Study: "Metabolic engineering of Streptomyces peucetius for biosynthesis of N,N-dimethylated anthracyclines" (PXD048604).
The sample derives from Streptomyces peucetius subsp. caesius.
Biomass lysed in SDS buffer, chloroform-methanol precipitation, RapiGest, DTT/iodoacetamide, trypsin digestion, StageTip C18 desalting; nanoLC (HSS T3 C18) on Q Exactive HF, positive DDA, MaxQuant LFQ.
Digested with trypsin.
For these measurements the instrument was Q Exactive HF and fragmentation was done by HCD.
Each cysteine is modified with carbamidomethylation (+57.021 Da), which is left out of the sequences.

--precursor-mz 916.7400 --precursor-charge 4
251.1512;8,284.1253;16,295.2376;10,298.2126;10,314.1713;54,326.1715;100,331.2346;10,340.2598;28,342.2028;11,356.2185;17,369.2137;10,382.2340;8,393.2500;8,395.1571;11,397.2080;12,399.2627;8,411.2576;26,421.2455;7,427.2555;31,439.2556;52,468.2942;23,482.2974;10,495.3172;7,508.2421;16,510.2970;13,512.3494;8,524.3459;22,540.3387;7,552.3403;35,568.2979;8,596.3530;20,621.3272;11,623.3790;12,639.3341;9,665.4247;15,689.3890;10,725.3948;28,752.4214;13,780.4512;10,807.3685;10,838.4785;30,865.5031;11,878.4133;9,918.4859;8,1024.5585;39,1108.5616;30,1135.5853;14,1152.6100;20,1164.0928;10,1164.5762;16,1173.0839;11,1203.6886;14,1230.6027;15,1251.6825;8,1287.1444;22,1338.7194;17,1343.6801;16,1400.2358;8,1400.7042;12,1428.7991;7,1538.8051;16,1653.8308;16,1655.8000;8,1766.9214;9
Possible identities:
- LLIEAPDLLLLDEPTNHLDAESVQWLEQHLAK (weak, 50%)
- LLLEAPDLLLLDEPTNHLDAESVQWLEQHLAK (weak, 50%)
Mass alone cannot separate the I and L versions.
Measured neutral mass: 3662.931 Da
Labelled peaks (first sequence): 331.2346 y3, 468.2942 y4, 596.3530 y5, 725.3948 y6, 838.4785 y7, 1024.5585 y8, 1152.6100 y9, 1251.6825 y10, 1338.7194 y11, 1538.8051 y13, 1653.8308 y14, 1766.9214 y15, 1108.5616 y19^2, 1173.0839 y20^2, 1230.6027 y21^2, 1287.1444 y22^2, 1343.6801 y23^2, 1400.2358 y24^2, 340.2598 b3, 540.3387 b5, 752.4214 b7, 865.5031 b8, 1135.5853 y9-NH3, 568.2979 y9-NH3^2, 1164.5762 y20-NH3^2, 512.3494 a5, 251.1512 int. HL, 284.1253 int. APD, 314.1713 int. IEA, 326.1715 int. PDL, 342.2028 int. DLL, 356.2185 int. LIE, 397.2080 int. APDL, 427.2555 int. LIEA, 439.2556 int. PDLL, 552.3403 int. PDLLL, 665.4247 int. PDLLLL